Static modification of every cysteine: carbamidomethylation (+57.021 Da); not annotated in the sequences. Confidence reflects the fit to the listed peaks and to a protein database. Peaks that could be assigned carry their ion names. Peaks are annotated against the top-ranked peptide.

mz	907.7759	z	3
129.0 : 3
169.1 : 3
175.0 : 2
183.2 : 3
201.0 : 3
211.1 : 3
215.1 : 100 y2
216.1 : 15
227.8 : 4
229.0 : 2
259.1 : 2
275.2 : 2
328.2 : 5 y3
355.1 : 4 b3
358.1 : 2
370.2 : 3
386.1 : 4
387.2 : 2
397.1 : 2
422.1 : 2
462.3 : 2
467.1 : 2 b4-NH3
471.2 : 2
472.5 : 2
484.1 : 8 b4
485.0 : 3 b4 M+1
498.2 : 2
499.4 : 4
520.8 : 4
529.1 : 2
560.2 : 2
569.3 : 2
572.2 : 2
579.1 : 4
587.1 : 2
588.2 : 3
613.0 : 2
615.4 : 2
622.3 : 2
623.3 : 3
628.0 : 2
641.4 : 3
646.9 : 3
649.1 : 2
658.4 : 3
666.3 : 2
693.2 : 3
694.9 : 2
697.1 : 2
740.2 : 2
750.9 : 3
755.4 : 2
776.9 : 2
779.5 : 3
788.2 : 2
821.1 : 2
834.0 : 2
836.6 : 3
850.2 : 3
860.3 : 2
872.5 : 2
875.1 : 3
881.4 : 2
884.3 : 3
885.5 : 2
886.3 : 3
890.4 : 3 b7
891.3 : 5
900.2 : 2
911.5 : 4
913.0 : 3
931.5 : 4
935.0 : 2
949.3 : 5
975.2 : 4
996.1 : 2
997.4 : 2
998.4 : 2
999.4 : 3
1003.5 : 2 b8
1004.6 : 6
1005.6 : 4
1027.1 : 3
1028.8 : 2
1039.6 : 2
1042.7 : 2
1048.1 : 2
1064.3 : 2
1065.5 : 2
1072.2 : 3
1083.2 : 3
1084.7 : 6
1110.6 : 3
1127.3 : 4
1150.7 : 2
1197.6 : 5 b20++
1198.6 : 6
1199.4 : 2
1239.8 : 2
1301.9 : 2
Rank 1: (pyro)-QNEEYKDLYDEVKEELSALNIPV [confident]
Monoisotopic mass: 2720.3069 Da; Precursor error: -0.4 ppm; Share of listed intensity explained: 34%; Bonds covered: 6 of 22; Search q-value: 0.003

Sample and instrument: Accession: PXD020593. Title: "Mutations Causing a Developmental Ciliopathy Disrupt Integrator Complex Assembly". Organisms in this study: Drosophila melanogaster and Homo sapiens. Sample details: strain: S2. The protease used was trypsin. Acquisition instrument: Orbitrap Fusion. Expect fragment mass errors of up to 0.5 m/z.